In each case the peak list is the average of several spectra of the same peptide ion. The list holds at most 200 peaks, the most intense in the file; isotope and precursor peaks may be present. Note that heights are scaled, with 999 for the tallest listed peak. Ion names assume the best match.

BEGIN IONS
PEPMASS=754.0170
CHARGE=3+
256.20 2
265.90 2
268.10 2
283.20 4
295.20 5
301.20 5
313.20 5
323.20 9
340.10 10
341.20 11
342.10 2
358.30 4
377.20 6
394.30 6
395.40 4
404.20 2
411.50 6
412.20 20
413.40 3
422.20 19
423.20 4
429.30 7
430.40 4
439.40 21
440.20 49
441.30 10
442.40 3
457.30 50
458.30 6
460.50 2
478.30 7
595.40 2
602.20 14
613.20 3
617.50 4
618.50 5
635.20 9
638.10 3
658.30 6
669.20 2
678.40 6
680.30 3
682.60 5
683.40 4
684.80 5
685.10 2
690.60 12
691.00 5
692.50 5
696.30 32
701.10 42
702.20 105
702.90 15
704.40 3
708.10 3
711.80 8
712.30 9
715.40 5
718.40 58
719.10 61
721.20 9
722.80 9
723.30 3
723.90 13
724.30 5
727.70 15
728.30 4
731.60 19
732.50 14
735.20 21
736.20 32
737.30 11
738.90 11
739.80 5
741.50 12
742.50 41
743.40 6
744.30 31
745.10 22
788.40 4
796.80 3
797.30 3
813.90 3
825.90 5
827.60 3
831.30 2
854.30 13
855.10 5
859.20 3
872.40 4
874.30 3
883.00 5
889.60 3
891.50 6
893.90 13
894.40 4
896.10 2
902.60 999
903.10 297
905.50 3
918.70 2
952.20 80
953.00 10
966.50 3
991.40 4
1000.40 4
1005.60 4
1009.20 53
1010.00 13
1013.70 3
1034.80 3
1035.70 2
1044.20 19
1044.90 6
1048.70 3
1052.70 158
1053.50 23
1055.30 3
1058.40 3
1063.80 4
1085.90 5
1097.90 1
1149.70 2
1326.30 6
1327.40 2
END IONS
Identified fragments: 744.30 is y6 | 902.60 is y16++ | 952.20 is y17++ | 1009.20 is y18++ | 1052.70 is y19++ | 702.20 is y19+++ | 735.20 is y20+++ | 457.30 is b5 | 439.40 is b5-H2O | 440.20 is b5-NH3 | 441.30 is b5-NH3 isotope | 458.30 is b5 isotope
Assignment: GVSNVPNEVETESSSHEPSFK (fairly confident)
Share of listed intensity explained: 56%
Bonds covered: 6 of 20
Protein match: Ribosome biogenesis protein erb1 (erb1, O74399)
Position in protein: 32-52
Organism: Schizosaccharomyces pombe
Order not fixed by the main ion series: P6-S15, H16-K21

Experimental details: Source species: Schizosaccharomyces pombe. Fragment ions were generated by CID. Low-resolution MS/MS; allow 0.5 m/z on fragment masses.